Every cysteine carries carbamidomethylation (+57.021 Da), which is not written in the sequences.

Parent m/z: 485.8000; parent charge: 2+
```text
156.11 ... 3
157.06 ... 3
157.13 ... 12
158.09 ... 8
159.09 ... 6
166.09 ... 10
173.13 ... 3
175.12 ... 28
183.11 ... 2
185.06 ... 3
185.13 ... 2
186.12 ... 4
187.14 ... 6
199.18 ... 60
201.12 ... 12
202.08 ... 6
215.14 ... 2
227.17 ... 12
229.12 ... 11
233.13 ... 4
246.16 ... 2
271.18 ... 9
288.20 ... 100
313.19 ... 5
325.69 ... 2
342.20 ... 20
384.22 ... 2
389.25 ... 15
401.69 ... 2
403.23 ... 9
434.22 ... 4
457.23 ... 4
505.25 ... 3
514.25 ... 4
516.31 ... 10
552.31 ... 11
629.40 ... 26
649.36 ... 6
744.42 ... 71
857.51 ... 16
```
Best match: LLDLLDIR
Probability: 99%
Modifications: none
Chemical formula: C44H79N11O13
Calculated monoisotopic mass: 969.5859 Da
Precursor error: -0.4 ppm
Explained intensity: 76%
Cleavages seen: 7 of 7
Ions assigned:
m/z 158.09: y1-NH3
m/z 175.12: y1
m/z 199.18: a2
m/z 201.12: int. LD-CO
m/z 227.17: b2
m/z 229.12: int. LD
m/z 271.18: y2-NH3
m/z 288.20: y2
m/z 342.20: b3
m/z 403.23: y3
m/z 457.23: int. DLLD
m/z 516.31: y4
m/z 629.40: y5
m/z 744.42: y6
m/z 857.51: y7

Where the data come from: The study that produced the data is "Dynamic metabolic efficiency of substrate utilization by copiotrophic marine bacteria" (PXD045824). Species in the dataset: Alteromonas macleodii and Ruegeria pomeroyi DSS-3. Proteins were subjected to digestion with trypsin. Data were collected on Orbitrap Fusion.